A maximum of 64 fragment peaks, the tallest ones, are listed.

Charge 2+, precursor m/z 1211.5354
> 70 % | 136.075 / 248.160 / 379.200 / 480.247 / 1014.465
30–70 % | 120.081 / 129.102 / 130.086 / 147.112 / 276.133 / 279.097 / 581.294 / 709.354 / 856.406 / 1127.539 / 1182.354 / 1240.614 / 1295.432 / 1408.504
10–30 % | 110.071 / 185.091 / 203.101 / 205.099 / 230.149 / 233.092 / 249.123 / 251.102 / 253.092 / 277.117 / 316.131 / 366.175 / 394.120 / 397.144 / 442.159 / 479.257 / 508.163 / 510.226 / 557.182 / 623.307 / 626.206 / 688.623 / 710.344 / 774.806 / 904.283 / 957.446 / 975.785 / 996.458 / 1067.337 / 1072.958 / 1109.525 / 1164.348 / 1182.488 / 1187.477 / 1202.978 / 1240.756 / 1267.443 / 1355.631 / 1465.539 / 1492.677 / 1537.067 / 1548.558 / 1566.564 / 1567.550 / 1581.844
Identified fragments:
| m/z | ion |
|---|---|
| 147.11 | y1+ +K |
| 248.16 | y2+ +T |
| 379.20 | y3+ +M |
| 480.25 | y4+ +T |
| 581.29 | y5+ +T |
| 709.35 | y6+ +Q |
| 279.10 | b2+ +YD |
| 442.16 | b3+ +Y |
| 557.18 | b4+ +D |
| 129.10 | y1-H2O+ |
| 130.09 | y1-NH3+ |
| 230.15 | y2-H2O+ |
| 774.81 | b14-H2O++ |
| 251.10 | a2+ |
| 366.18 | HDL internal |
| 394.12 | DYD internal |
| 397.14 | DGSH internal |
| 479.26 | HDLI internal |
| 508.16 | DYDN internal |
| 110.07 | imm. H |
| 120.08 | imm. F |
| 136.08 | imm. Y |
Candidate: YDYDNDGSHDLIGTFQTTMTK
Est. probability: 0.90
PTMs: none | Monoisotopic mass: 2421.0431 Da | Precursor error: +5.4 ppm | Matched intensity: 47% | Observed mass: 2421.056 Da | Order taken from the database: Y1-D2, N5-F15

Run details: The sample comes from Homo sapiens. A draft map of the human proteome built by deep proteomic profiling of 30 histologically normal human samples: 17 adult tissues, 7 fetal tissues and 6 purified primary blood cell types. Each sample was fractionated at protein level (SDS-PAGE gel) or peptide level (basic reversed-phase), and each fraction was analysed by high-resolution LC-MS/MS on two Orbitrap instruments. Sample conditions: clinical group: histologically normal; time: adult; material: CD8+ T cells; extract: basic reversed-phase peptide fractionation; method: basic reversed-phase fractionation, LTQ Orbitrap Elite; fraction: 17. The fragments were produced by HCD.